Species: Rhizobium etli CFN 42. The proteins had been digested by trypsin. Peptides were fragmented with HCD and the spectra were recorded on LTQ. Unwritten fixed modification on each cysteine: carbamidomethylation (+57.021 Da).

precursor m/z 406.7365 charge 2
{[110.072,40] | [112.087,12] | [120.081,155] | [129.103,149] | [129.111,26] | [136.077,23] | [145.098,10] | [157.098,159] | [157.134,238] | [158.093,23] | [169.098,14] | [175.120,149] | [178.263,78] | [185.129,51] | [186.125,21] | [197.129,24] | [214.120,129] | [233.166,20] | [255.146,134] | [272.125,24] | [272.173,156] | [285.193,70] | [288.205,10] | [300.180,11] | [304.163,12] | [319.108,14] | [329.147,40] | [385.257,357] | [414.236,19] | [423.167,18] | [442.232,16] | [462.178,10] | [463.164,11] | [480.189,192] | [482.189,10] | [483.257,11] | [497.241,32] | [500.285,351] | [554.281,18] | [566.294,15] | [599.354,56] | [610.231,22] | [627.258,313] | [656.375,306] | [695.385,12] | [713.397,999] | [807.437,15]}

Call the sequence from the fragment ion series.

Charge 2+ and m/z 406.7365 put the neutral mass of the precursor at 811.458 Da.

y ladder from the C-terminus, baseline water + proton = 19.018:
y1 175.120: +156.102 = R
y2 272.173: +97.053 = P
y3 385.257: +113.084 = L/I
y4 500.285: +115.028 = D
y5 599.354: +99.069 = V
y6 656.375: +57.021 = G
y7 713.397: +57.022 = G
From: last y ion; to: whole peptide (MH+); difference: 99.07 = V

b ladder, read from the N-terminal end, beginning with a proton (1.007):
b 157.098: +156.091 = a gap consistent with R, or G + V
b 214.120: +57.022 = G

The matched sequence, VGGVDIPR, has a theoretical mass of 811.455 Da. The ladders do not distinguish L from I.

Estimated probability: 99%
What each peak is: 175.120 [y1]; 272.173 [y2]; 385.257 [y3]; 500.285 [y4]; 599.354 [y5]; 300.180 [y5^2]; 656.375 [y6]; 713.397 [y7]; 157.098 [b2]; 214.120 [b3]; 158.093 [y1-NH3]; 255.146 [y2-NH3]; 483.257 [y4-NH3]; 695.385 [y7-H2O]; 129.103 [a2]; 186.125 [a3]; 272.125 [internal GVD]; 329.147 [internal GGVD]; 112.087 [Imm-R-NH3]